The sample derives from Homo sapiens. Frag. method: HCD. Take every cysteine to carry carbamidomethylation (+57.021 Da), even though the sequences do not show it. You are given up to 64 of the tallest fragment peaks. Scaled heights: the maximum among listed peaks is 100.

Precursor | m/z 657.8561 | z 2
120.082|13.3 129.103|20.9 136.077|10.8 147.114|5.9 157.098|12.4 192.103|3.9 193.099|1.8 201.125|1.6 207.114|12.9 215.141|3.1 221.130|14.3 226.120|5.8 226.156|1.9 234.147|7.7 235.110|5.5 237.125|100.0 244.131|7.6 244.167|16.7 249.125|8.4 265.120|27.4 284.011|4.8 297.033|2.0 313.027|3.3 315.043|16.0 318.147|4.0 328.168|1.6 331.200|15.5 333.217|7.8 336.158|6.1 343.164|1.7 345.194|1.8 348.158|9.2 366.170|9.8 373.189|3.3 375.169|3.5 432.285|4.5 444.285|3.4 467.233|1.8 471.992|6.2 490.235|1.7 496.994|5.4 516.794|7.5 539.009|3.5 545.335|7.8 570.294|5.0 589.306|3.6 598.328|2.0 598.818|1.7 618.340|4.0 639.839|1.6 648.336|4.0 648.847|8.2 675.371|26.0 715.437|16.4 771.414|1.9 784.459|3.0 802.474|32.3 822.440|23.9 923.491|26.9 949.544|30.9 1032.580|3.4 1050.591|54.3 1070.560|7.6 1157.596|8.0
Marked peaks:
- 120.082: imm(F)
- 129.103: y1-H2O
- 136.077: imm(Y)
- 147.114: y1
- 201.125: internal-LS
- 207.114: internal-FS-CO
- 215.141: internal-LT
- 221.130: internal-TF-CO
- 226.156: y2-H2O
- 235.110: internal-FS
- 237.125: a2
- 244.167: y2
- 249.125: internal-TF
- 265.120: b2
- 318.147: internal-TFS-H2O
- 331.200: y3
- 336.158: internal-TFS
- 348.158: b3-H2O
- 366.170: b3
- 444.285: y4
- 516.794: y10-H2O++
- 545.335: y5
- 598.328: y11-H2O++
- 598.818: y11-NH3++
- 648.847: parent-H2O++
- 715.437: y7
- 784.459: y8-H2O
- 802.474: y8
- 949.544: y9
- 1032.580: y10-H2O
- 1050.591: y10
Suggested sequence: TYTFSGLTLSPK
Probability correct: 0.99
Theoretical neutral mass: 1313.6867 Da
Precursor error: +8.3 ppm
Explained intensity: 67%
Protein's organism: Homo sapiens
Precursor neutral mass: 1313.698 Da